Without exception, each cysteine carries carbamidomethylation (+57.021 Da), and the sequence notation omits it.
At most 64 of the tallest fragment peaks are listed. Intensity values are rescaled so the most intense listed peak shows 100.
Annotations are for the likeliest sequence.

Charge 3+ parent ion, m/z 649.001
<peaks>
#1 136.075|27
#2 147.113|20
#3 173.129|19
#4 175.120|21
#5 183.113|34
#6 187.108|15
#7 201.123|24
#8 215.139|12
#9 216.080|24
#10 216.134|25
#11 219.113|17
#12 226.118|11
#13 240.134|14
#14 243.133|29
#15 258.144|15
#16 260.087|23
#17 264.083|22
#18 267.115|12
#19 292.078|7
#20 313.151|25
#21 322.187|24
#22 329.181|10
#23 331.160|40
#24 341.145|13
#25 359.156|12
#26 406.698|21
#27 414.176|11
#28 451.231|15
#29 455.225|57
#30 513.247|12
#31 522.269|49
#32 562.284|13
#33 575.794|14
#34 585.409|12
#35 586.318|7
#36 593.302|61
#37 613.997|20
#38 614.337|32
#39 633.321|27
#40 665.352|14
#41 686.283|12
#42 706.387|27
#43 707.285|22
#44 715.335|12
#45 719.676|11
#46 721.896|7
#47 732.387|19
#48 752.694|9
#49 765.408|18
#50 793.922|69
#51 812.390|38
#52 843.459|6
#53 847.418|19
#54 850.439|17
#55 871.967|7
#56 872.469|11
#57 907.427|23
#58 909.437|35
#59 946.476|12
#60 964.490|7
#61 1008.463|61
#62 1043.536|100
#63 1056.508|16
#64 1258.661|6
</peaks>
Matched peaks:
147.113	y1
562.284	y5
633.321	y6
732.387	y7
847.418	y8
946.476	y9
1043.536	y10
522.269	y10(2+)
586.318	y11(2+)
1258.661	y12
665.352	y13(2+)
721.896	y14(2+)
765.408	y15(2+)
793.922	y16(2+)
843.459	y17(2+)
871.967	y18(2+)
260.087	b3
359.156	b4
341.145	b4-H2O
331.160	a4
240.134	int. GSL-H2O
258.144	int. GSL
329.181	int. GSLA
872.469	y18(2+) iso1
Putative peptide: SN[+0.9840]GVGSLASKPVDVASDNVK
Reliability: 99%
Not ruled out: -
Modified residues: deamidation on N2; Chemical formula: C81H137N23O32; Monoisotopic mass: 1943.9800 Da; Share of listed intensity explained: 37%; Bond coverage: 15 of 19; Protein: Trimeric intracellular cation channel type B (TMEM38B, Q9NVV0); Position in protein: 264-283; Measured neutral mass: 1943.981 Da; Stretches of unproven order: S1-N2, S16-V19

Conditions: Sample from Homo sapiens. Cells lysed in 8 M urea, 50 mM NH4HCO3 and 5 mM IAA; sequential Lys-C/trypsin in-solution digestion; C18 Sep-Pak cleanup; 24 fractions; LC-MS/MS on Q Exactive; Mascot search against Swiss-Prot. The sample: run type: fraction series; strain: Hep3B; material: cells; health: hepatocellular carcinoma; method: Q Exactive, data-dependent LC-MS/MS; fraction: fraction 24. Fragmented by HCD.